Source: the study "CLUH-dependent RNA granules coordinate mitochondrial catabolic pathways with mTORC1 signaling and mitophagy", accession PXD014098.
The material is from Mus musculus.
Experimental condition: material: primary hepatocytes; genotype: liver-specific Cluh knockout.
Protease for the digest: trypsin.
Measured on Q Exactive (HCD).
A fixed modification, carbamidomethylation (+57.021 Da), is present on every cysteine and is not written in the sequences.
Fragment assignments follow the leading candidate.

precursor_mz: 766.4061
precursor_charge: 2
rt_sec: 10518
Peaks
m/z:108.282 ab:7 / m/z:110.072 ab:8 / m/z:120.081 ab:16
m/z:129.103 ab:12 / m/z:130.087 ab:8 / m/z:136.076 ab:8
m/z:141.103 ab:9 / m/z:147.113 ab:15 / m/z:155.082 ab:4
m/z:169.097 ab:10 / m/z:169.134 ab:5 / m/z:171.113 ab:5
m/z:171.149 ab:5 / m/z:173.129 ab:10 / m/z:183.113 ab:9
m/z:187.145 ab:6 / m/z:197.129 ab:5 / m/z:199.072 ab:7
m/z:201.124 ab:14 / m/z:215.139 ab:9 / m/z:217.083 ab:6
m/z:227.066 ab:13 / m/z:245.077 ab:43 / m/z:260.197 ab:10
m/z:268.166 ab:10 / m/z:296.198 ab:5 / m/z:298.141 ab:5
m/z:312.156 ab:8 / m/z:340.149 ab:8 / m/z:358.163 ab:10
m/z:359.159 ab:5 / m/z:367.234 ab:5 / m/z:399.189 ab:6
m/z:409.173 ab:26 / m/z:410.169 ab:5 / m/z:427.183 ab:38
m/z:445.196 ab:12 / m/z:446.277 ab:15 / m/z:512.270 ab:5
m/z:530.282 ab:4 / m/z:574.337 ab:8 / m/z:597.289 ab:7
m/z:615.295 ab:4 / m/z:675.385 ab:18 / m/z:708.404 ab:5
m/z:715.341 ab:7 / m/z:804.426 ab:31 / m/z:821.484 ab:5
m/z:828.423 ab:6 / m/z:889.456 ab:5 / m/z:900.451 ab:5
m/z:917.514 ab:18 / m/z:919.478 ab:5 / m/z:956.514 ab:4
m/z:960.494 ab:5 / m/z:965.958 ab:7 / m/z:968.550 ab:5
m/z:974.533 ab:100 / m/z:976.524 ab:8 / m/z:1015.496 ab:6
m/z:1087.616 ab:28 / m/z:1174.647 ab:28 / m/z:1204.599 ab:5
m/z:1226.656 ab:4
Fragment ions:
147.113  y1 +K
260.197  y2 +L
446.277  y3 +W
574.337  y4 +Q
675.385  y5 +T
804.426  y6 +E
917.514  y7 +L
974.533  y8 +G
1087.616  y9 +L
1174.647  y10 +S
245.077  b2 +ED
358.163  b3 +L
445.196  b4 +S
615.295  b6 +LG
129.103  y1-H2O
130.087  y1-NH3
956.514  y8-H2O
227.066  b2-H2O
340.149  b3-H2O
427.183  b4-H2O
597.289  b6-H2O
217.083  a2
171.113  int(LG)
173.129  int(LS-CO)
183.113  int(LS-H2O)
201.124  int(LS)
359.159  int(ETQ)
Peptide call: EDLSLGLETQWLK, toss-up / EDISLGLETQWLK, toss-up
The I/L forms fit the peaks equally well.